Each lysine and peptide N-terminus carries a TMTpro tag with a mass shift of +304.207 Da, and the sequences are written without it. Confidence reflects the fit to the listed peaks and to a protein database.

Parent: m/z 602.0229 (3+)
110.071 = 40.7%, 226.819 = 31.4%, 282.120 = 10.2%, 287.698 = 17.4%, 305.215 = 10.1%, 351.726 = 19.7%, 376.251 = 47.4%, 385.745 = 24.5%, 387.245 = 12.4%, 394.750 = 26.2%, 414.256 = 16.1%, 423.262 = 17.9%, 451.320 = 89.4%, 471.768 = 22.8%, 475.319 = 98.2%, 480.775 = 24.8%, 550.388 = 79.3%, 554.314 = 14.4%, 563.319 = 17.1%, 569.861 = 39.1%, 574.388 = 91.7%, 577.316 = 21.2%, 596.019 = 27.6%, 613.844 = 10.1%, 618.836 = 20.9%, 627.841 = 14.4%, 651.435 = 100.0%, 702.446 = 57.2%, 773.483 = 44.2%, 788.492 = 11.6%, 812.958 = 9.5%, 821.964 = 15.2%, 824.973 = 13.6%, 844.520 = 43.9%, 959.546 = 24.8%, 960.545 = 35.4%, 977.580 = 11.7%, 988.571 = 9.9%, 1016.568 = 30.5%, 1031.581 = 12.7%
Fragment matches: 110.071 is imm H, 305.215 is tag ion, 376.251 is b1, 385.745 is y4-H2O++, 394.750 is y4++, 414.256 is y5-H2O++, 423.262 is y5++, 451.320 is y1, 471.768 is y6-H2O++, 475.319 is b2, 480.775 is y6++, 550.388 is y2, 574.388 is b3, 577.316 is b9++, 596.019 is precursor-H2O+++, 618.836 is b10-H2O++, 627.841 is b10++, 651.435 is y3, 702.446 is b4, 773.483 is b5, 788.492 is y4, 844.520 is b6, 959.546 is b7, 960.545 is y6, 988.571 is a8, 1016.568 is b8, 1031.581 is y7
Matches:
#1 AVVQAAN[Deamidated]GHTVK [0.99]
Modified residues: deamidation on N7; Molecular formula: C67[13C]14H136N18[15N]4O23; Mass error: -1.7 ppm; Share of listed intensity explained: 82%; Cleavages seen: 11 of 11; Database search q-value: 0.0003; Species: Bdellovibrio bacteriovorus; Precursor neutral mass: 1803.047 Da; Residues whose order the peaks leave open: none

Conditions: The digesting enzyme was trypsin. These spectra were measured on Orbitrap Fusion Lumos.